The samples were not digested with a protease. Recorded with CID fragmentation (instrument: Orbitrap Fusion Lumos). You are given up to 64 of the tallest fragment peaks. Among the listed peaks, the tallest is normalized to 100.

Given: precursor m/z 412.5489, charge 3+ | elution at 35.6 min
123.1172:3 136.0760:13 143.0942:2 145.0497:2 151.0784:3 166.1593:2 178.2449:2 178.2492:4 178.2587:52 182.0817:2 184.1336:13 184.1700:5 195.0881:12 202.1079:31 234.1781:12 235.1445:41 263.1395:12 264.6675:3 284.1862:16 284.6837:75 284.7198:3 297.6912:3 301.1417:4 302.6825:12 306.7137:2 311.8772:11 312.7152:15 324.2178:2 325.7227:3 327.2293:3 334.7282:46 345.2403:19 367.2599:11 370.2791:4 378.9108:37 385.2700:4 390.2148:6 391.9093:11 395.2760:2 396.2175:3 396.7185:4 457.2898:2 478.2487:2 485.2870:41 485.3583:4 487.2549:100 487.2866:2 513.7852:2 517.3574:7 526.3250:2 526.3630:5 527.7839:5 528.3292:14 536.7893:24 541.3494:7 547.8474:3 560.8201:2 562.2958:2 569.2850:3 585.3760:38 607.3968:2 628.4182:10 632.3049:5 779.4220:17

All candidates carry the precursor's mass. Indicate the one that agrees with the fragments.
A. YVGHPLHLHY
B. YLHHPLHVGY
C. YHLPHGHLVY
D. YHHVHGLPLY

Option A, YVGHPLHLHY.

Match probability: 99%
Interpreted peaks: 182.0817 -> y(1), 569.2850 -> y(4), 779.4220 -> y(6), 390.2148 -> y(6)++, 487.2549 -> y(8)++, 536.7893 -> y(9)++, 263.1395 -> b(2), 527.7839 -> b(9)++, 235.1445 -> a(2), 136.0760 -> Y immonium